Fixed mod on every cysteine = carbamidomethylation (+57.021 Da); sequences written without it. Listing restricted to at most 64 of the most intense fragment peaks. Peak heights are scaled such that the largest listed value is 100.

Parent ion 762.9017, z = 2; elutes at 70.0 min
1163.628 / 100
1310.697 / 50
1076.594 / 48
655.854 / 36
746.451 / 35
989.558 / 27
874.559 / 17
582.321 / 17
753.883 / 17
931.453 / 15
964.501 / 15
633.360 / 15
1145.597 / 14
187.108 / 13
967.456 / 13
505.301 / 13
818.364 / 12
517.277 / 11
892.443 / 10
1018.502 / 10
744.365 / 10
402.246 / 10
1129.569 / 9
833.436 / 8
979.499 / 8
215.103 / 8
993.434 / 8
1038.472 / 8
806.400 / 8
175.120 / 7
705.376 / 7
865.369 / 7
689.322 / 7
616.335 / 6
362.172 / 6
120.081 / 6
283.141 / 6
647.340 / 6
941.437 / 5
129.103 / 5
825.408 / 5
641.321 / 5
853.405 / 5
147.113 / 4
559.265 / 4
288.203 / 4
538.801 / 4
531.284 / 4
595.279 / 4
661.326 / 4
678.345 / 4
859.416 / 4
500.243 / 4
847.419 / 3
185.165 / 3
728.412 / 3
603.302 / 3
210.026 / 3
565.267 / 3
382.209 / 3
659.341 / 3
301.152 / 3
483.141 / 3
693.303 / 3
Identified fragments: 120.081 immonium F; 129.103 y1-H2O; 147.113 y1; 187.108 a2; 215.103 b2; 362.172 b3; 505.301 y5; 538.801 y10^2; 582.321 y11^2; 616.335 y6-NH3; 633.360 y6; 647.340 y12-NH3^2; 655.854 y12^2; 705.376 y13^2; 746.451 y7; 753.883 parent-H2O^2; 892.443 b8; 989.558 y9; 1076.594 y10; 1163.628 y11; 1310.697 y12
Top candidate: DVFSSDKLQSTGIK, probability 99%
Modified residues: none
Elemental formula: C66H109N17O24
Calculated monoisotopic mass: 1523.7831 Da
Intensity explained: 60%
Cleavages seen: 9 of 13
Protein: RNA helicase (BN1205_067220, B9PMM2)
Species: Toxoplasma gondii
Observed mass: 1523.789 Da

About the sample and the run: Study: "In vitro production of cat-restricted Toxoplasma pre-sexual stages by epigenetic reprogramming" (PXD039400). Species in the dataset: Homo sapiens and Toxoplasma gondii RH. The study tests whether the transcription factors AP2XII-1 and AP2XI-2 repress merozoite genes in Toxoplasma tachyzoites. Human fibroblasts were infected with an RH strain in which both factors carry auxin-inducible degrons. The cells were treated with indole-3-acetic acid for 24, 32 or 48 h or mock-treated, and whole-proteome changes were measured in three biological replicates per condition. Conditions of this sample: strain: RH AP2XII-1 mAID / AP2XI-2 mAID; material: infected human foreskin fibroblast cells; genotype: AP2XII-1 and AP2XI-2 conditional double knockdown (auxin-inducible degron); treatment: indole-3-acetic acid (AP2 depletion); time: 48 h; medium: DMEM with 10% fetal bovine serum. Enzymatic digestion was performed using trypsin. Note that the instrument was Q Exactive HF.